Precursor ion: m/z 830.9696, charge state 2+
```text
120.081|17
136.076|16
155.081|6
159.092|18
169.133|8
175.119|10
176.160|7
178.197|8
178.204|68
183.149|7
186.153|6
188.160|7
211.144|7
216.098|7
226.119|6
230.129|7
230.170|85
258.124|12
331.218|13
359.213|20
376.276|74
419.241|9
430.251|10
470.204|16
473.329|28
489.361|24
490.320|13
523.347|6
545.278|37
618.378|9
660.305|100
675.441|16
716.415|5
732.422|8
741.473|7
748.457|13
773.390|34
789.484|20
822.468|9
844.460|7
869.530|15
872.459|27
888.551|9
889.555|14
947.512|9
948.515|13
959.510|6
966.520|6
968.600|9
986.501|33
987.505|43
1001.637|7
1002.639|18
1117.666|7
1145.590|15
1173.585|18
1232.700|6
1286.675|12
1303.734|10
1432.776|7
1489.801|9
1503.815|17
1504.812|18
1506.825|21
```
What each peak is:
376.276: y1
489.361: y2
675.441: y3
789.484: y4
888.551: y5
1001.637: y6
359.213: b1
430.251: b2
545.278: b3
660.305: b4
773.390: b5
872.459: b6
986.501: b7
331.218: a1
844.460: a6
159.092: immonium W
230.170: whole tag
Suggested sequence: (tmt)-EADDIVNWLK(tmt) (99%)
Monoisotopic mass: 1659.9238 Da
Error: +0.5 ppm
Bond coverage: 9 of 9

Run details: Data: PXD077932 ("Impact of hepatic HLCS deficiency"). Organism of origin: Mus musculus. Conditions of this sample: run type: fraction series; material: liver; genotype: Hlcs floxed; time: 24 h fasted; tmt mix: eGFP-injected control and iCre-injected Hlcs liver knockout; fraction: 4. Proteins were digested with trypsin. Which instrument and fragmentation? Orbitrap Fusion Lumos and HCD.